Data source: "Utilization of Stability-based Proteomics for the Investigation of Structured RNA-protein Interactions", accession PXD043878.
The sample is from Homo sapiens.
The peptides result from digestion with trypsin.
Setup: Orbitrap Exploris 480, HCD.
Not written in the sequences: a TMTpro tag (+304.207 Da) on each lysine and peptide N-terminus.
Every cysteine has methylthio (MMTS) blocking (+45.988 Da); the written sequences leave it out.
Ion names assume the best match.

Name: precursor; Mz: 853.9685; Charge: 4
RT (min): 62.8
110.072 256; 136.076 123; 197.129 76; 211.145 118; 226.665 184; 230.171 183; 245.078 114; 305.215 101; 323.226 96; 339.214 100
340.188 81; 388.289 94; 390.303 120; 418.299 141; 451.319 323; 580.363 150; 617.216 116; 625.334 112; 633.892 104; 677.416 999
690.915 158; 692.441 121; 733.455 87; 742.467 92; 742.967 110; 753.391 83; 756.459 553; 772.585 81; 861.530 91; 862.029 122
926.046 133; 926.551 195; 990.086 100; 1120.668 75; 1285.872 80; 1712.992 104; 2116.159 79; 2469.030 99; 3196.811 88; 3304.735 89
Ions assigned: y1 (451.319) | y2 (580.363) | y3 (677.416) | y3^2+ (339.214) | b1 (418.299) | b11^2+ (756.459) | b13^2+ (861.530) | b14^2+ (926.046) | b15^2+ (990.086) | b9-NH3^2+ (633.892) | a1 (390.303) | int(PV) (197.129) | int(PL) (211.145) | int(DE) (245.078) | int(EPL) (340.188) | whole tag (305.215) | b13^2+ 13C (862.029) | b14^2+ 13C (926.551)
What it could be: {"LTTTPRPVIVEPLEQLDDEDGLPEK": "90%"}
Chemical formula: C139[13C]14H252N32[15N]4O50; Error: -5.4 ppm; Explained intensity: 59%; Cleavages seen: 8 of 24; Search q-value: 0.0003; From protein: Splicing factor, proline- and glutamine-rich (SFPQ, P23246); Position in protein: 438-462; Taxon: Homo sapiens; Cleavage: one end was not made by the enzyme